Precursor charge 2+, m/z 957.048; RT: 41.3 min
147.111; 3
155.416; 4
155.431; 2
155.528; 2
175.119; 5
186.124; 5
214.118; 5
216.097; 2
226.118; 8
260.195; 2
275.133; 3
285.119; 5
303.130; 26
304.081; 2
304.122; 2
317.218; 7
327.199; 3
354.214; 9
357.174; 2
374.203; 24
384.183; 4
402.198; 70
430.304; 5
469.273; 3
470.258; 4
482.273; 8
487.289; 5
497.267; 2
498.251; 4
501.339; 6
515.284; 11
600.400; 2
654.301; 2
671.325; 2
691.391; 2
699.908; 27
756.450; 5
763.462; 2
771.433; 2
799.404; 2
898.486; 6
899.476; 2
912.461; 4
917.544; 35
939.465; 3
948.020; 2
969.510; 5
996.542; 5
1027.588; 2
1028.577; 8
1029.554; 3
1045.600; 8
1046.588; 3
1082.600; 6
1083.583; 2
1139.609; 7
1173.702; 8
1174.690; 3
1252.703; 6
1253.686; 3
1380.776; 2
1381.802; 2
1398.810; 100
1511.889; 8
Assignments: 147.111 is y1 | 260.195 is y2 | 317.218 is y3 | 430.304 is y4 | 501.339 is y5 | 600.400 is y6 | 763.462 is y7 | 917.544 is y9 | 1045.600 is y10 | 1173.702 is y11 | 1398.810 is y13 | 699.908 is y13^2 | 1511.889 is y14 | 756.450 is y14^2 | 303.130 is b3 | 402.198 is b4 | 515.284 is b5 | 996.542 is b9 | 1028.577 is y10-NH3 | 1381.802 is y13-NH3 | 691.391 is y13-NH3^2 | 285.119 is b3-H2O | 384.183 is b4-H2O | 497.267 is b5-H2O | 498.251 is b5-NH3 | 275.133 is a3 | 374.203 is a4 | 487.289 is a5 | 186.124 is internal-NV-CO | 214.118 is internal-NV | 216.097 is internal-TN | 226.118 is internal-PQ | 327.199 is internal-NVI | 354.214 is internal-PQK | 482.273 is internal-PQKQ
Rank 1: STNVIPQKQPGYVALGIK
Certainty: very strong
Formula: C87H145N23O25; Matched intensity: 82%; Observed mass: 1912.081 Da; Order not fixed by the main ion series: S1-N3, P6-Q7, P10-G11

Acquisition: Sample: Maribacter sp. MAR_2009_72. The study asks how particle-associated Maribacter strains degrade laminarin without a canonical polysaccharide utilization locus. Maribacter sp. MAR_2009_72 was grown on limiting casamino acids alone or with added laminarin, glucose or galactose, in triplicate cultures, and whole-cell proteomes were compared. Conditions of this sample: strain: MAR_2009_72 (DSM 29384); material: cells; medium: HaHa_100V with 0.3 g/L casamino acids; treatment: galactose; dose: 2 g/L; time: harvest at OD600 0.25. Enzyme: trypsin. The fragmentation method was HCD, and the measurements were made on Q Exactive HF.